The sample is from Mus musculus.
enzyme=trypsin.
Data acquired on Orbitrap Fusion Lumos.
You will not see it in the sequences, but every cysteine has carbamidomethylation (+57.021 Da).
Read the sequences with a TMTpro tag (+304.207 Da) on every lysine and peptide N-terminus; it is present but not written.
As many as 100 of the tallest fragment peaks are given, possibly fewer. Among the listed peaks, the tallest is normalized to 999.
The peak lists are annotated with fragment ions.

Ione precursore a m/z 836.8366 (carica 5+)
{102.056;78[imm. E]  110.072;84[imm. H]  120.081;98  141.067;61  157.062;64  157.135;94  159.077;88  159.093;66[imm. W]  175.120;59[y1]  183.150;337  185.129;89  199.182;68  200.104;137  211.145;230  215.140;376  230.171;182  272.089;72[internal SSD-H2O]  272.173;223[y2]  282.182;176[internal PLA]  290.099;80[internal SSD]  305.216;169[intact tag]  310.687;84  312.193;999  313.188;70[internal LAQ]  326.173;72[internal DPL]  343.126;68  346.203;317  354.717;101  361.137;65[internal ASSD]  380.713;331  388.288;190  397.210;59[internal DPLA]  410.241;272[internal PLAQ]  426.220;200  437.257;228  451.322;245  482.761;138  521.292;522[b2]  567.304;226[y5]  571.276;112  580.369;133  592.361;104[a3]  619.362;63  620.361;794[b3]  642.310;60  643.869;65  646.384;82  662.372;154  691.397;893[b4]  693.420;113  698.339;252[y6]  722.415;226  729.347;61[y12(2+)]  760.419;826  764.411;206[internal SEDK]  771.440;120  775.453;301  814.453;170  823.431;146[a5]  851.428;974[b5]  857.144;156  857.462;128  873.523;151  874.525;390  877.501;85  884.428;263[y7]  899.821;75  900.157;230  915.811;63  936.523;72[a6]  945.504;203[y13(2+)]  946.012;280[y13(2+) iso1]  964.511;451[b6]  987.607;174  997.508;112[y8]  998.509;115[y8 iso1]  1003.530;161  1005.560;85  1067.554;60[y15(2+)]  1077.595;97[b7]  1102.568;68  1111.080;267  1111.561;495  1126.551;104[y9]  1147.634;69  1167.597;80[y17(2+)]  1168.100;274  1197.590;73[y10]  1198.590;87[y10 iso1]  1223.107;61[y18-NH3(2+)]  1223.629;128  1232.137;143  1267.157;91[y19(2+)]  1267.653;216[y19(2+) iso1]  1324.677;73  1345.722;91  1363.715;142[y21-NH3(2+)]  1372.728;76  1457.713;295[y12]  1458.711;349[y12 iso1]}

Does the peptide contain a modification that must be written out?
No, nothing to report.

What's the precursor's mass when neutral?
4179.147 Da, found by subtracting 1.00728 from the m/z and multiplying the difference by 5.

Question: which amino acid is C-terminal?
R = arginine.

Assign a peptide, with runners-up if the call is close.
SEVACLLASSDPLAQISEDKPYAELWMGTHPR
Chance of being right: 99%
Alternatives: -

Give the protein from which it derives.
Mannose-6-phosphate isomerase (Mpi, Q924M7), residues 25 to 56.

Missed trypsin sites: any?
The peptide contains none.